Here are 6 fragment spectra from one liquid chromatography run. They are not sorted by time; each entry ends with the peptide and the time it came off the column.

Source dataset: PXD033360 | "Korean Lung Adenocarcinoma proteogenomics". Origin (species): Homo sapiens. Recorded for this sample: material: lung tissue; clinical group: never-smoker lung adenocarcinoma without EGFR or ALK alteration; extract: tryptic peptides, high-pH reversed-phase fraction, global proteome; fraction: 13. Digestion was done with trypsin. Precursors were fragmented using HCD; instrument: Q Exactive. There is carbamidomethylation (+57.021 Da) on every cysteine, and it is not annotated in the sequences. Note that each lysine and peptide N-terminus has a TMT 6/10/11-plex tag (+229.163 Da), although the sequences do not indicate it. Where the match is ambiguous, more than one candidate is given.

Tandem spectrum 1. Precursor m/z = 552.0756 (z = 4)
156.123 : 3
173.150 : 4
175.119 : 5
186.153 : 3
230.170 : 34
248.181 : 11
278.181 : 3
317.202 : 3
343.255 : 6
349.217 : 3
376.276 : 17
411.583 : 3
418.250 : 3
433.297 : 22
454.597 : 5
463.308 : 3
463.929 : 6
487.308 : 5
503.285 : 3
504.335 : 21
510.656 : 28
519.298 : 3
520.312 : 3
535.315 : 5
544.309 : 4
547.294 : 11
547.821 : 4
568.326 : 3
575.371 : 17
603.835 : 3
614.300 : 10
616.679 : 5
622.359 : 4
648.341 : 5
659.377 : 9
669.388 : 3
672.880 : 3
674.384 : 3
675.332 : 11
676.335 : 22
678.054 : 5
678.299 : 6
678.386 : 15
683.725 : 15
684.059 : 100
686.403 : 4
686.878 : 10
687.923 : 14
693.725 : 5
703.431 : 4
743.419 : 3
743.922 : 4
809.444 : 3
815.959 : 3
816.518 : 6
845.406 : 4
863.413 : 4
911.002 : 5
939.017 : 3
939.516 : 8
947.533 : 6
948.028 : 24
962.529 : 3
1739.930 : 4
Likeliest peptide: STEEARKELQAAGK
Confidence: confident
Peak annotations:
156.123 : 3 <n/a>
173.150 : 4 <n/a>
175.119 : 5 <n/a>
186.153 : 3 <n/a>
230.170 : 34 <cleaved tag>
248.181 : 11 <n/a>
278.181 : 3 <n/a>
317.202 : 3 <b1>
343.255 : 6 <n/a>
349.217 : 3 <n/a>
376.276 : 17 <y1>
411.583 : 3 <n/a>
418.250 : 3 <b2>
433.297 : 22 <y2>
454.597 : 5 <n/a>
463.308 : 3 <n/a>
463.929 : 6 <b8^3>
487.308 : 5 <y3-NH3>
503.285 : 3 <n/a>
504.335 : 21 <y3>
510.656 : 28 <y10^3>
519.298 : 3 <a3>
520.312 : 3 <n/a>
535.315 : 5 <n/a>
544.309 : 4 <b10^3>
547.294 : 11 <b3>
547.821 : 4 <precursor-NH3^4>
568.326 : 3 <n/a>
575.371 : 17 <y4>
603.835 : 3 <n/a>
614.300 : 10 <n/a>
616.679 : 5 <n/a>
622.359 : 4 <b7-NH3^2>
648.341 : 5 <a4>
659.377 : 9 <n/a>
669.388 : 3 <n/a>
672.880 : 3 <n/a>
674.384 : 3 <n/a>
675.332 : 11 <n/a>
676.335 : 22 <b4>
678.054 : 5 <n/a>
678.299 : 6 <n/a>
678.386 : 15 <n/a>
683.725 : 15 <n/a>
684.059 : 100 <n/a>
686.403 : 4 <y5-NH3>
686.878 : 10 <b8-NH3^2>
687.923 : 14 <n/a>
693.725 : 5 <n/a>
703.431 : 4 <y5>
743.419 : 3 <b9-NH3^2>
743.922 : 4 <b9-NH3^2 iso1>
809.444 : 3 <n/a>
815.959 : 3 <b10^2>
816.518 : 6 <y6>
845.406 : 4 <n/a>
863.413 : 4 <n/a>
911.002 : 5 <n/a>
939.017 : 3 <n/a>
939.516 : 8 <n/a>
947.533 : 6 <n/a>
948.028 : 24 <n/a>
962.529 : 3 <n/a>
1739.930 : 4 <n/a>
tR = 105.6 min

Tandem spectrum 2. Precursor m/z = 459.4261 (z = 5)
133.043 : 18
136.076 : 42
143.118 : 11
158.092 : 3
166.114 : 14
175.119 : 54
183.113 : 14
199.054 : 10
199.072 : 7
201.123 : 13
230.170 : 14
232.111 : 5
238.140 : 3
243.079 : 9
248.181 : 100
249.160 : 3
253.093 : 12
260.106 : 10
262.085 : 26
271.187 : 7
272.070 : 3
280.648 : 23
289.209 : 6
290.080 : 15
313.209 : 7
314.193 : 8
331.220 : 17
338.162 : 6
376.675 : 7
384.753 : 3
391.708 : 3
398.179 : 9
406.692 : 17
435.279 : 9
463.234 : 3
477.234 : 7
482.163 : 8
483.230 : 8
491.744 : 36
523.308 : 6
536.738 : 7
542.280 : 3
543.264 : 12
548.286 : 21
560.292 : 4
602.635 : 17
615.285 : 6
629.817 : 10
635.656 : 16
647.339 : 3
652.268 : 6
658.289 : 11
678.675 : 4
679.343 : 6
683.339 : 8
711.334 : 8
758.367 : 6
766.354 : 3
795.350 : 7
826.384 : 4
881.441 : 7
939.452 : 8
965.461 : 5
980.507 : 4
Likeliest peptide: VCEVCSAYLGLHDNDRR
Confidence: confident
Peak annotations:
133.043 : 18 <immonium C(cam)>
136.076 : 42 <immonium Y>
143.118 : 11 <n/a>
158.092 : 3 <y1-NH3>
166.114 : 14 <y2^2>
175.119 : 54 <y1>
183.113 : 14 <n/a>
199.054 : 10 <n/a>
199.072 : 7 <n/a>
201.123 : 13 <n/a>
230.170 : 14 <cleaved tag>
232.111 : 5 <int. VC-CO>
238.140 : 3 <n/a>
243.079 : 9 <n/a>
248.181 : 100 <n/a>
249.160 : 3 <n/a>
253.093 : 12 <int. HD>
260.106 : 10 <int. VC>
262.085 : 26 <int. CE-CO>
271.187 : 7 <n/a>
272.070 : 3 <int. CE-H2O>
280.648 : 23 <y4^2>
289.209 : 6 <n/a>
290.080 : 15 <int. CE>
313.209 : 7 <y2-H2O>
314.193 : 8 <y2-NH3>
331.220 : 17 <y2>
338.162 : 6 <y5^2>
376.675 : 7 <n/a>
384.753 : 3 <n/a>
391.708 : 3 <n/a>
398.179 : 9 <y6-NH3^2>
406.692 : 17 <y6^2>
435.279 : 9 <n/a>
463.234 : 3 <y7^2>
477.234 : 7 <n/a>
482.163 : 8 <int. HDND>
483.230 : 8 <y8-NH3^2>
491.744 : 36 <y8^2>
523.308 : 6 <n/a>
536.738 : 7 <n/a>
542.280 : 3 <y4-H2O>
543.264 : 12 <y4-NH3>
548.286 : 21 <y9^2>
560.292 : 4 <y4>
602.635 : 17 <n/a>
615.285 : 6 <n/a>
629.817 : 10 <y10^2>
635.656 : 16 <n/a>
647.339 : 3 <n/a>
652.268 : 6 <n/a>
658.289 : 11 <y5-NH3>
678.675 : 4 <n/a>
679.343 : 6 <n/a>
683.339 : 8 <n/a>
711.334 : 8 <n/a>
758.367 : 6 <n/a>
766.354 : 3 <n/a>
795.350 : 7 <y6-NH3>
826.384 : 4 <n/a>
881.441 : 7 <n/a>
939.452 : 8 <n/a>
965.461 : 5 <y8-NH3>
980.507 : 4 <n/a>
tR = 98.9 min

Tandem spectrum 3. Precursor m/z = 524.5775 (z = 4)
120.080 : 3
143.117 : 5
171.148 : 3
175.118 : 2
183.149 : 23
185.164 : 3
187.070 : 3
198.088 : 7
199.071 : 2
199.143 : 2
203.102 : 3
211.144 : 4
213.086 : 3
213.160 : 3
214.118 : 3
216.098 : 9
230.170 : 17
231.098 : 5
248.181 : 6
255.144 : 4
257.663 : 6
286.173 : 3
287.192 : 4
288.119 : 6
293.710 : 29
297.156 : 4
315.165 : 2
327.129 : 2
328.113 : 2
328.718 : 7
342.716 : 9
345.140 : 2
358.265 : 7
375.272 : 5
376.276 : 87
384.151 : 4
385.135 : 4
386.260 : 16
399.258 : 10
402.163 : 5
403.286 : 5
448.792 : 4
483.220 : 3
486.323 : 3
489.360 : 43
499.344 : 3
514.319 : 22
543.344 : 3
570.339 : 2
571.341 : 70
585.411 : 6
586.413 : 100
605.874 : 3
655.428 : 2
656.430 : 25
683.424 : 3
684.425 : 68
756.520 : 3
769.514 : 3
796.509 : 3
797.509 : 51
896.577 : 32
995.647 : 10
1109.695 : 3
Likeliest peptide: GVQGIIVVNTEGIPIK
Confidence: confident
Peak annotations:
120.080 : 3 <n/a>
143.117 : 5 <n/a>
171.148 : 3 <int. VV-CO>
175.118 : 2 <n/a>
183.149 : 23 <int. IP-CO>
185.164 : 3 <int. IV-CO>
187.070 : 3 <int. EG>
198.088 : 7 <int. NT-H2O>
199.071 : 2 <n/a>
199.143 : 2 <int. VV>
203.102 : 3 <int. TE-CO>
211.144 : 4 <int. IP>
213.086 : 3 <int. TE-H2O>
213.160 : 3 <int. IV>
214.118 : 3 <int. VN>
216.098 : 9 <int. NT>
230.170 : 17 <cleaved tag>
231.098 : 5 <int. TE>
248.181 : 6 <n/a>
255.144 : 4 <n/a>
257.663 : 6 <n/a>
286.173 : 3 <n/a>
287.192 : 4 <b1>
288.119 : 6 <int. TEG>
293.710 : 29 <y3^2>
297.156 : 4 <int. VNT-H2O>
315.165 : 2 <int. VNT>
327.129 : 2 <int. NTE-H2O>
328.113 : 2 <n/a>
328.718 : 7 <n/a>
342.716 : 9 <n/a>
345.140 : 2 <int. NTE>
358.265 : 7 <a2>
375.272 : 5 <n/a>
376.276 : 87 <y1>
384.151 : 4 <n/a>
385.135 : 4 <n/a>
386.260 : 16 <b2>
399.258 : 10 <n/a>
402.163 : 5 <int. NTEG>
403.286 : 5 <n/a>
448.792 : 4 <n/a>
483.220 : 3 <n/a>
486.323 : 3 <a3>
489.360 : 43 <y2>
499.344 : 3 <n/a>
514.319 : 22 <b3>
543.344 : 3 <a4>
570.339 : 2 <n/a>
571.341 : 70 <b4>
585.411 : 6 <n/a>
586.413 : 100 <y3>
605.874 : 3 <n/a>
655.428 : 2 <n/a>
656.430 : 25 <a5>
683.424 : 3 <n/a>
684.425 : 68 <b5>
756.520 : 3 <y5>
769.514 : 3 <a6>
796.509 : 3 <n/a>
797.509 : 51 <b6>
896.577 : 32 <b7>
995.647 : 10 <b8>
1109.695 : 3 <b9>
tR = 164.2 min

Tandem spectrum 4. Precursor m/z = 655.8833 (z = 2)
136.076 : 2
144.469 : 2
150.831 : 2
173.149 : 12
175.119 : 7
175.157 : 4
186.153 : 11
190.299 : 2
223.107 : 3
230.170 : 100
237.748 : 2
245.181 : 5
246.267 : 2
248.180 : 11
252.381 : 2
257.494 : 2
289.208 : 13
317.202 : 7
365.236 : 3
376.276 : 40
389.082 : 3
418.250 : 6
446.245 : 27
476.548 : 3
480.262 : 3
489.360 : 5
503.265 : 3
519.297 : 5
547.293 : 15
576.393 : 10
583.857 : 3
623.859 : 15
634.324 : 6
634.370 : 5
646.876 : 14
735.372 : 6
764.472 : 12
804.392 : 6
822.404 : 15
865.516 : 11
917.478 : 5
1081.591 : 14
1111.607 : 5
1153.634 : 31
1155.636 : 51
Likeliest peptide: SETSTSLK
Confidence: confident
Peak annotations:
136.076 : 2 <n/a>
144.469 : 2 <n/a>
150.831 : 2 <n/a>
173.149 : 12 <n/a>
175.119 : 7 <n/a>
175.157 : 4 <n/a>
186.153 : 11 <n/a>
190.299 : 2 <n/a>
223.107 : 3 <n/a>
230.170 : 100 <cleaved tag>
237.748 : 2 <n/a>
245.181 : 5 <n/a>
246.267 : 2 <n/a>
248.180 : 11 <n/a>
252.381 : 2 <n/a>
257.494 : 2 <n/a>
289.208 : 13 <a1>
317.202 : 7 <b1>
365.236 : 3 <n/a>
376.276 : 40 <y1>
389.082 : 3 <n/a>
418.250 : 6 <a2>
446.245 : 27 <b2>
476.548 : 3 <n/a>
480.262 : 3 <n/a>
489.360 : 5 <y2>
503.265 : 3 <n/a>
519.297 : 5 <a3>
547.293 : 15 <b3>
576.393 : 10 <y3>
583.857 : 3 <n/a>
623.859 : 15 <n/a>
634.324 : 6 <b4>
634.370 : 5 <n/a>
646.876 : 14 <precursor-H2O^2>
735.372 : 6 <b5>
764.472 : 12 <y5>
804.392 : 6 <b6-H2O>
822.404 : 15 <b6>
865.516 : 11 <y6>
917.478 : 5 <b7-H2O>
1081.591 : 14 <n/a>
1111.607 : 5 <n/a>
1153.634 : 31 <n/a>
1155.636 : 51 <n/a>
tR = 97.9 min

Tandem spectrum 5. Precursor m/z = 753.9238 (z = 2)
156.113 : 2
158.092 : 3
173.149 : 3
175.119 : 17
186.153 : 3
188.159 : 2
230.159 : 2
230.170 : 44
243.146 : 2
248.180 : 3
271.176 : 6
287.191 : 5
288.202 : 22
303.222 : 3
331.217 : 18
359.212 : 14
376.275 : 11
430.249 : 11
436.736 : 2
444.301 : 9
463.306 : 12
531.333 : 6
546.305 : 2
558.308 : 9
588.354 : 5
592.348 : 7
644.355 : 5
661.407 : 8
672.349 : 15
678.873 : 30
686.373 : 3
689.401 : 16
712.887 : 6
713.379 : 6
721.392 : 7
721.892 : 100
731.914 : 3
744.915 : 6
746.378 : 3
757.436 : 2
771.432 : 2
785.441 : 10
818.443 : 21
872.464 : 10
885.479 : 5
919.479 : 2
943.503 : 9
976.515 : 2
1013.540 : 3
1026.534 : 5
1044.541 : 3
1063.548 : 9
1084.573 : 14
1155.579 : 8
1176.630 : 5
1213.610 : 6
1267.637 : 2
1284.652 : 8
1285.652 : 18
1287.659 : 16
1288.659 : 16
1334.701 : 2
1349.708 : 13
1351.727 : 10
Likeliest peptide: TLSGTPEESK
Confidence: confident
Peak annotations:
156.113 : 2 <n/a>
158.092 : 3 <n/a>
173.149 : 3 <n/a>
175.119 : 17 <n/a>
186.153 : 3 <n/a>
188.159 : 2 <n/a>
230.159 : 2 <n/a>
230.170 : 44 <cleaved tag>
243.146 : 2 <n/a>
248.180 : 3 <n/a>
271.176 : 6 <n/a>
287.191 : 5 <n/a>
288.202 : 22 <n/a>
303.222 : 3 <a1>
331.217 : 18 <b1>
359.212 : 14 <n/a>
376.275 : 11 <y1>
430.249 : 11 <n/a>
436.736 : 2 <n/a>
444.301 : 9 <b2>
463.306 : 12 <y2>
531.333 : 6 <b3>
546.305 : 2 <n/a>
558.308 : 9 <n/a>
588.354 : 5 <b4>
592.348 : 7 <y3>
644.355 : 5 <n/a>
661.407 : 8 <a5>
672.349 : 15 <n/a>
678.873 : 30 <n/a>
686.373 : 3 <n/a>
689.401 : 16 <b5>
712.887 : 6 <n/a>
713.379 : 6 <n/a>
721.392 : 7 <y4>
721.892 : 100 <n/a>
731.914 : 3 <n/a>
744.915 : 6 <precursor-H2O^2>
746.378 : 3 <n/a>
757.436 : 2 <n/a>
771.432 : 2 <n/a>
785.441 : 10 <n/a>
818.443 : 21 <y5>
872.464 : 10 <n/a>
885.479 : 5 <n/a>
919.479 : 2 <n/a>
943.503 : 9 <n/a>
976.515 : 2 <y7>
1013.540 : 3 <n/a>
1026.534 : 5 <b8-H2O>
1044.541 : 3 <b8>
1063.548 : 9 <y8>
1084.573 : 14 <n/a>
1155.579 : 8 <n/a>
1176.630 : 5 <y9>
1213.610 : 6 <n/a>
1267.637 : 2 <n/a>
1284.652 : 8 <n/a>
1285.652 : 18 <n/a>
1287.659 : 16 <n/a>
1288.659 : 16 <n/a>
1334.701 : 2 <n/a>
1349.708 : 13 <n/a>
1351.727 : 10 <n/a>
tR = 105.5 min

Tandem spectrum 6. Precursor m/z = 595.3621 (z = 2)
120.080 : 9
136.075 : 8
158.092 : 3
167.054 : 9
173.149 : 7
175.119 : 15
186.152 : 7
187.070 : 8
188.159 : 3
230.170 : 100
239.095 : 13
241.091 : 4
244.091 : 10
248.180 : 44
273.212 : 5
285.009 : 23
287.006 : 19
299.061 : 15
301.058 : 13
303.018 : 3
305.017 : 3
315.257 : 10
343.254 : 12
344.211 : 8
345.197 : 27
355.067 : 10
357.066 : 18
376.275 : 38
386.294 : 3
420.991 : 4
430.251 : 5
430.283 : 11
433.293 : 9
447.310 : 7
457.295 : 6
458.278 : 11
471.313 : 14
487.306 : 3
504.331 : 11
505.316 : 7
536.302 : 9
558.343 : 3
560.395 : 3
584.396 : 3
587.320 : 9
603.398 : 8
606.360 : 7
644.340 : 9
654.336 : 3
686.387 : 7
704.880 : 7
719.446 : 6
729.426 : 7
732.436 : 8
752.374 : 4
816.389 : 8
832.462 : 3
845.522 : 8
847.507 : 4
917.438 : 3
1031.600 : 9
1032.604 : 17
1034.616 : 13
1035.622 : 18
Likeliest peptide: DLEGIGK
Confidence: confident
Peak annotations:
120.080 : 9 <n/a>
136.075 : 8 <n/a>
158.092 : 3 <n/a>
167.054 : 9 <n/a>
173.149 : 7 <n/a>
175.119 : 15 <n/a>
186.152 : 7 <n/a>
187.070 : 8 <n/a>
188.159 : 3 <n/a>
230.170 : 100 <cleaved tag>
239.095 : 13 <n/a>
241.091 : 4 <n/a>
244.091 : 10 <n/a>
248.180 : 44 <n/a>
273.212 : 5 <n/a>
285.009 : 23 <n/a>
287.006 : 19 <n/a>
299.061 : 15 <n/a>
301.058 : 13 <n/a>
303.018 : 3 <n/a>
305.017 : 3 <n/a>
315.257 : 10 <n/a>
343.254 : 12 <n/a>
344.211 : 8 <n/a>
345.197 : 27 <b1>
355.067 : 10 <n/a>
357.066 : 18 <n/a>
376.275 : 38 <y1>
386.294 : 3 <n/a>
420.991 : 4 <n/a>
430.251 : 5 <n/a>
430.283 : 11 <a2>
433.293 : 9 <y2>
447.310 : 7 <n/a>
457.295 : 6 <n/a>
458.278 : 11 <b2>
471.313 : 14 <n/a>
487.306 : 3 <n/a>
504.331 : 11 <n/a>
505.316 : 7 <n/a>
536.302 : 9 <n/a>
558.343 : 3 <n/a>
560.395 : 3 <n/a>
584.396 : 3 <n/a>
587.320 : 9 <b3>
603.398 : 8 <y4>
606.360 : 7 <n/a>
644.340 : 9 <b4>
654.336 : 3 <n/a>
686.387 : 7 <n/a>
704.880 : 7 <n/a>
719.446 : 6 <n/a>
729.426 : 7 <n/a>
732.436 : 8 <y5>
752.374 : 4 <n/a>
816.389 : 8 <n/a>
832.462 : 3 <n/a>
845.522 : 8 <y6>
847.507 : 4 <n/a>
917.438 : 3 <n/a>
1031.600 : 9 <n/a>
1032.604 : 17 <n/a>
1034.616 : 13 <n/a>
1035.622 : 18 <n/a>
tR = 127.7 min